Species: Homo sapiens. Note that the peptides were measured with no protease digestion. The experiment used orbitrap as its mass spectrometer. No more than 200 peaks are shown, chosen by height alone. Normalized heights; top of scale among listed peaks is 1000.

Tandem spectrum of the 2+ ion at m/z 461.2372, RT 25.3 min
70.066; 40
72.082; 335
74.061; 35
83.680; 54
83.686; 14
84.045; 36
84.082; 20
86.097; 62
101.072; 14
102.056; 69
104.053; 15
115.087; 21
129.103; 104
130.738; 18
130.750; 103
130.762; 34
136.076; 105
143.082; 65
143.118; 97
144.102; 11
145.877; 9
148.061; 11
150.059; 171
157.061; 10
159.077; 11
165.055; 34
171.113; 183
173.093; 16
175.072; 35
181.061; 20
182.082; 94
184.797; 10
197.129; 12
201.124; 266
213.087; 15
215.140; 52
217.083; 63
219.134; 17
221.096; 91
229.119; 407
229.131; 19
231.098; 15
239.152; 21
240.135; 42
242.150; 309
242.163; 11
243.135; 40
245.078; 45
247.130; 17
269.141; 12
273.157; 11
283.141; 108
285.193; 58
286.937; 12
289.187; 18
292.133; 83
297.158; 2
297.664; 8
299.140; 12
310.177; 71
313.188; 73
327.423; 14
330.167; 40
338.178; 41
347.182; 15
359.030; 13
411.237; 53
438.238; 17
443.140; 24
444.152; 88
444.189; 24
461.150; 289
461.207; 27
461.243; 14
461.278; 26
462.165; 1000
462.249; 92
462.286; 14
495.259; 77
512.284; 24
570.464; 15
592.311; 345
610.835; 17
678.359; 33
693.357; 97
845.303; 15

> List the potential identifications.
VETPGQKY
Probability correct: 0.99
Lower-ranked matches: none close

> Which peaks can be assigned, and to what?
m/z 182.082: y1
m/z 310.177: y2
m/z 438.238: y3
m/z 495.259: y4
m/z 592.311: y5
m/z 693.357: y6
m/z 347.182: y6^2
m/z 229.119: b2
m/z 330.167: b3
m/z 338.178: y6-H2O^2
m/z 201.124: a2
m/z 213.087: internal-ET-H2O
m/z 231.098: internal-ET
m/z 283.141: internal-PGQ
m/z 411.237: internal-PGQK
m/z 70.066: imm P
m/z 72.082: imm V
m/z 74.061: imm T
m/z 84.045: imm E-H2O
m/z 84.082: imm K-NH3
m/z 101.072: imm Q
m/z 102.056: imm E
m/z 136.076: imm Y

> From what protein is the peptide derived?
Lupus La protein (SSB, P05455), residues 168 to 175.

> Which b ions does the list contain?
b2 and b3.

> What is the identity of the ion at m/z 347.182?
It is y6^2 at m/z 347.182: the last 6 residues (TPGQKY), charge 2+.

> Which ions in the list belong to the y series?
y1, y2, y3, y4, y5 and y6.